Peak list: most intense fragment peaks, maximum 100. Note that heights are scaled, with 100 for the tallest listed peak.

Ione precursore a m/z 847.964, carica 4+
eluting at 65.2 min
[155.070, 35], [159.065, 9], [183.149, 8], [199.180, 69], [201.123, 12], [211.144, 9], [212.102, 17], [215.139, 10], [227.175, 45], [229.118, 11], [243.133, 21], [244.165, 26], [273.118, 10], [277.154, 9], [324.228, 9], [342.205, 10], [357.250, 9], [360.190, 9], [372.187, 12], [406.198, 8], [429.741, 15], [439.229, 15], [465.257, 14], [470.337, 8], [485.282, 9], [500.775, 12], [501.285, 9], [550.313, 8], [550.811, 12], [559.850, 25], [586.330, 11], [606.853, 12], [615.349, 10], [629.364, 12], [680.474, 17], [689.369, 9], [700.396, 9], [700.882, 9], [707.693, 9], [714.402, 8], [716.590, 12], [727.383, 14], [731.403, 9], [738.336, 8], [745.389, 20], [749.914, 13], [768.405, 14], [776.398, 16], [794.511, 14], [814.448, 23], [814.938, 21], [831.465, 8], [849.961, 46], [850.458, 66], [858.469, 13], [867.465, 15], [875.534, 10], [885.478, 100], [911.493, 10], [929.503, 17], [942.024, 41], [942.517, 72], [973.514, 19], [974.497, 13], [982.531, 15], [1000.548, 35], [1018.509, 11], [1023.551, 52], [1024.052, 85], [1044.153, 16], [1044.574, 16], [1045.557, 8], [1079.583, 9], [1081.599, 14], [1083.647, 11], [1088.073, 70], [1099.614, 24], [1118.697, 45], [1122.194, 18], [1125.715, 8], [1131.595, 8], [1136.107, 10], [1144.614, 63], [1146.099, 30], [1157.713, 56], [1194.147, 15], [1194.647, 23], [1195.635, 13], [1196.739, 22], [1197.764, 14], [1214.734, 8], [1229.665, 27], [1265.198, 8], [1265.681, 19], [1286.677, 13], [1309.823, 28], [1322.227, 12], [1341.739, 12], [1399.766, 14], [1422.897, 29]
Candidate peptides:
* VGSGAPVYLSAVLEYLAAEVLELAGNAARDNKK - highly likely
Calculated mass: 3387.8038 Da
Cleavages seen: 14 of 32
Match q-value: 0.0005
Peak labels:
885.478  y17(2+)
1024.052  y19(2+) iso1
1088.073  y20(2+)
850.458  y16(2+) iso1
1144.614  y21(2+)
1023.551  y19(2+)
849.961  y16(2+)
942.024  y18(2+)
1229.665  y23(2+)
814.448  y15(2+)
1194.647  y22(2+) iso1
973.514  y9
1194.147  y22(2+)
1399.766  y13
749.914  y14(2+)
1286.677  y12
372.187  b5
1136.107  y21-NH3(2+)
273.118  GSGA internal
342.205  VLE internal
360.190  PVY internal
406.198  LEY internal

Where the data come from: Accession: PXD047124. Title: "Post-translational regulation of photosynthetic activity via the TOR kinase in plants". Species sampled: Nicotiana benthamiana. The sample: material: leaf; treatment: vehicle (DMSO). Proteolytic enzyme: trypsin. MS/MS on Q Exactive, fragmentation by HCD.